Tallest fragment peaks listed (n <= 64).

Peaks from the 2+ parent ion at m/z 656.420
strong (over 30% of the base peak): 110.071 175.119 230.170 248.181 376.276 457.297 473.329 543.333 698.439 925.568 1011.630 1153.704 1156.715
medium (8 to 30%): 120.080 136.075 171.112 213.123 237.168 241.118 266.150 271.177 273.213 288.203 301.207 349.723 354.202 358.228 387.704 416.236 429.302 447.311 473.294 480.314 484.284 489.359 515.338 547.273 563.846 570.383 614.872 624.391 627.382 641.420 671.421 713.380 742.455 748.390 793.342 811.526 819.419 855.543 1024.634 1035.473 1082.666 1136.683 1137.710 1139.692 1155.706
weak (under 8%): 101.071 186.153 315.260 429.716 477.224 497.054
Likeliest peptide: (+229.16)-AGVIAGLNVLR
Conf.: confident
Not ruled out: none
Molecular formula: C56[13C]4H107N16[15N]O15
Share of listed intensity explained: 41%
Neutral mass: 1310.825 Da
Specificity: one end was not made by the enzyme
Stretches of unproven order: none
Peak annotations:
175.119,y1
230.170,tag ion
271.177,y2-NH3
273.213,a1
288.203,y2
301.207,b1
358.228,b2
429.302,a3
457.297,b3
484.284,y4-NH3
570.383,b4
641.420,b5
671.421,y6
698.439,b6
742.455,y7
811.526,b7
855.543,y8
925.568,b8
1011.630,y10
1024.634,b9
1137.710,b10

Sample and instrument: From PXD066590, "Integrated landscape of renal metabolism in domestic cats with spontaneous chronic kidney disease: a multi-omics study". The biological material was derived from Felis catus. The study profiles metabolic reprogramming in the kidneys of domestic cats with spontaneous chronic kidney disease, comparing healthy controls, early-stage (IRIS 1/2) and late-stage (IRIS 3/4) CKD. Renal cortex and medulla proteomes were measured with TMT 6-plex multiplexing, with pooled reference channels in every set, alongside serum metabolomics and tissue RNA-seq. Tissue bead-beaten in RIPA, spiked with beta-lactoglobulin, reduced, alkylated, acetone precipitated, trypsin/Lys-C digested, TMT 6-plex labelled, pooled, RP and SCX cleaned; nanoLC-MS/MS on Orbitrap Fusion Lumos, three injections per TMT set. Experimental condition: material: kidney medulla. Protease: trypsin. MS/MS acquired on Orbitrap Fusion Lumos.